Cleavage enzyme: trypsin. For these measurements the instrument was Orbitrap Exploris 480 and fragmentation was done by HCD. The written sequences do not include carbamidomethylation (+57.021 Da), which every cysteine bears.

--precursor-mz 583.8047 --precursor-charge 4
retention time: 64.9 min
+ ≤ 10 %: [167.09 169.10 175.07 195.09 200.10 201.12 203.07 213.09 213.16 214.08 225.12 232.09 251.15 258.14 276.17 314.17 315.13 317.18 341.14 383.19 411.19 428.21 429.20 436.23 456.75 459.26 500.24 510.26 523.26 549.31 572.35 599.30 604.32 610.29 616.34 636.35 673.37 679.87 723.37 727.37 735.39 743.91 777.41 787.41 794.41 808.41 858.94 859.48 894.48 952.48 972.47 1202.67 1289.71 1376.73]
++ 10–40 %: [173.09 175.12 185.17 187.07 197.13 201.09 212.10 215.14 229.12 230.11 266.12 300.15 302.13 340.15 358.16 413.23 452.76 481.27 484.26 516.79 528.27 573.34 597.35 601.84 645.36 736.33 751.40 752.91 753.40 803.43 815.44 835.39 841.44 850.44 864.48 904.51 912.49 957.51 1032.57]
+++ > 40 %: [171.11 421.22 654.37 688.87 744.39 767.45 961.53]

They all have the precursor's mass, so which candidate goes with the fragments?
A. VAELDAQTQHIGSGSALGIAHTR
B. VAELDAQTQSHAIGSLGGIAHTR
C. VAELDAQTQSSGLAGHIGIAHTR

Choice C (VAELDAQTQSSGLAGHIGIAHTR). b and y ions matched in the spectrum: 16 for A, 17 for B and 27 for C.

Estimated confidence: 99%
Peak labels: 167.09 is internal-GH-CO, 171.11 is b2, 173.09 is internal-AE-CO, 175.07 is internal-SS, 175.12 is y1, 187.07 is internal-DA, 195.09 is internal-GH, 200.10 is internal-AQ, 201.09 is internal-AE, 201.12 is internal-LD-CO, 212.10 is internal-QT-H2O, 214.08 is internal-SSG-H2O, 229.12 is internal-LD, 230.11 is internal-QT, 232.09 is internal-SSG, 251.15 is internal-HI, 258.14 is internal-SGL, 266.12 is internal-AGH, 276.17 is y2, 300.15 is b3, 314.17 is internal-AEL, 315.13 is internal-DAQ, 340.15 is internal-ELD-H2O, 358.16 is internal-ELD, 413.23 is y3, 428.21 is internal-LDAQ, 452.76 is y8^2, 481.27 is y9^2, 484.26 is y4, 510.26 is b5-H2O, 516.79 is y10^2, 528.27 is b5, 573.34 is y11^2, 597.35 is y5, 599.30 is b6, 601.84 is y12^2, 636.35 is y6-H2O, 645.36 is y13^2, 654.37 is y6, 679.87 is y14-H2O^2, 688.87 is y14^2, 727.37 is b7, 744.39 is y15-NH3^2, 752.91 is y15^2, 767.45 is y7, 794.41 is y16-H2O^2, 803.43 is y16^2, 858.94 is y17-NH3^2, 904.51 is y8, 961.53 is y9, 1032.57 is y10, 1202.67 is y12, 1289.71 is y13, 1376.73 is y14